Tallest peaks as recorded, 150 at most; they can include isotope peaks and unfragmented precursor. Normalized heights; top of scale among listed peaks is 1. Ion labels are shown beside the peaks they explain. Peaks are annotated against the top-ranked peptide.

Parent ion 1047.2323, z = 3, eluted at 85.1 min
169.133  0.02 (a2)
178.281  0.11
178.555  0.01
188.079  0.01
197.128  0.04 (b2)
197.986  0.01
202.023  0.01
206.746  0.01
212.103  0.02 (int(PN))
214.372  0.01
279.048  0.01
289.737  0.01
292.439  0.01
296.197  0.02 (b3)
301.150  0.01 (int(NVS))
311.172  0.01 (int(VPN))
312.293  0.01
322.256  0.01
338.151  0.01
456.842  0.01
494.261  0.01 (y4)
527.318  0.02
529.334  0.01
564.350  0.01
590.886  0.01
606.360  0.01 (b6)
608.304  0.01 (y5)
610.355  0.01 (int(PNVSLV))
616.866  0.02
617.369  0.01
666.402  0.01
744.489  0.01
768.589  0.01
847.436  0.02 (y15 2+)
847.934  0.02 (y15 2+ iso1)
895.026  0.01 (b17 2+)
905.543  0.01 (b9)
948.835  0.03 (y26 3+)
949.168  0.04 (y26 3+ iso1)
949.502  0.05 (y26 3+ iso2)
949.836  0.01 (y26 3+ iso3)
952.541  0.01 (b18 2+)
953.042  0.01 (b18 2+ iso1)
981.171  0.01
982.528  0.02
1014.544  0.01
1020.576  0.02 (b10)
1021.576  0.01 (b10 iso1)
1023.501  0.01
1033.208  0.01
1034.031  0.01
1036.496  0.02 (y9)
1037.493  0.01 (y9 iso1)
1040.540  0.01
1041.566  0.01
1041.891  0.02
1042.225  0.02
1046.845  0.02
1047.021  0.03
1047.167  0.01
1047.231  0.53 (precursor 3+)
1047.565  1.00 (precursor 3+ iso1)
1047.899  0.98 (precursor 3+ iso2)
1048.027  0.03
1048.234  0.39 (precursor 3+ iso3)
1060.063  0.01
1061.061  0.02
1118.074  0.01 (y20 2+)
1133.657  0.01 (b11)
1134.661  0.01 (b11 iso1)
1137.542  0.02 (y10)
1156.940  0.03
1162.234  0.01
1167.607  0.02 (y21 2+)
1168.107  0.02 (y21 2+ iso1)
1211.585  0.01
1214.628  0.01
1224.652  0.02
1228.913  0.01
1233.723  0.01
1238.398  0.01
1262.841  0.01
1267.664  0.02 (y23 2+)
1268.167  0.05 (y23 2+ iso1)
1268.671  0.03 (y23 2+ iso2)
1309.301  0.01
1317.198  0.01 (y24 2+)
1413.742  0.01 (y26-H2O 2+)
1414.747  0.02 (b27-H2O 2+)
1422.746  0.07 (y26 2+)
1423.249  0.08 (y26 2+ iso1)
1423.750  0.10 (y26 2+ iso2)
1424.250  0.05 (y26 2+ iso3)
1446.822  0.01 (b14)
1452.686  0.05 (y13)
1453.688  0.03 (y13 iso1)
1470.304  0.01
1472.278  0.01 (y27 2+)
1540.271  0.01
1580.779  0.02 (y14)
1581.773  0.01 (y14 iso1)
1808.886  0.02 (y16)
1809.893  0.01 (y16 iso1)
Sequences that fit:
- VPVPNVSLVDLVVDLKTDVTAEEVNEAFK, very strong
Modified residues: none
Elemental formula: C141H231N33O47
Calculated monoisotopic mass: 3138.6700 Da
Mass error: +1.6 ppm
Explained intensity: 85%
Bonds covered: 18 of 28
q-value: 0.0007
Taxon: Bacillus subtilis
Measured neutral mass: 3138.675 Da
Stretches of unproven order: V1-P2, P4-N5, S7-L8, A21-V24, E26-K29

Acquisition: Origin (species): Bacillus subtilis subsp. subtilis str. 168. Sample details: strain: 168; material: cells, soluble proteome; treatment: in-cell crosslinking with DSSO; extract: crosslinked peptides enriched by cation exchange and size exclusion chromatography. Enzyme used for proteolysis: trypsin. Which instrument? Orbitrap Fusion Lumos.